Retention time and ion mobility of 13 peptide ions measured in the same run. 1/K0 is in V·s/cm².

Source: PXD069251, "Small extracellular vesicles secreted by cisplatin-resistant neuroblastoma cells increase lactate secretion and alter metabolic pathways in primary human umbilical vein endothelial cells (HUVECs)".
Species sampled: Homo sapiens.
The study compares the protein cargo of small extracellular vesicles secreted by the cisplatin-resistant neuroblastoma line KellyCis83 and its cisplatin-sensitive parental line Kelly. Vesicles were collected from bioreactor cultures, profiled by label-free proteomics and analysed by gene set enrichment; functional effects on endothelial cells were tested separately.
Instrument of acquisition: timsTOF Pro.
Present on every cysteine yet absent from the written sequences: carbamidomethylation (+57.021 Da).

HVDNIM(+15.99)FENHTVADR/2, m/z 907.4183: 16.8 min, 1/K0 1.101
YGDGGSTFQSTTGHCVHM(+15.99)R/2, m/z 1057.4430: 11.8 min, 1/K0 1.147
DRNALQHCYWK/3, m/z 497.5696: 15.6 min, 1/K0 0.793
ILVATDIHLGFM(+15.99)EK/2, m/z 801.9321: 37.4 min, 1/K0 1.107
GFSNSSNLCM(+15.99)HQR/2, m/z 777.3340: 10.7 min, 1/K0 1.057
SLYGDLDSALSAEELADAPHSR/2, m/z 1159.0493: 42.6 min, 1/K0 1.313
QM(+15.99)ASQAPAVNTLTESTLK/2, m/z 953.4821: 28.8 min, 1/K0 1.136
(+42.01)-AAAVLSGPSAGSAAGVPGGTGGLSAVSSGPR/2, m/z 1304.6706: 42.9 min, 1/K0 1.369
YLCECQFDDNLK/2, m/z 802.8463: 28.0 min, 1/K0 1.036
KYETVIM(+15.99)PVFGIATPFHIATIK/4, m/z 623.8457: 47.0 min, 1/K0 0.914
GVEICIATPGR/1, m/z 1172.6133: 28.3 min, 1/K0 1.241
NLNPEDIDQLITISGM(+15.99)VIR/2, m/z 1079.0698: 55.5 min, 1/K0 1.190
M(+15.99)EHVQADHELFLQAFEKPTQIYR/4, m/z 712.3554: 35.7 min, 1/K0 0.966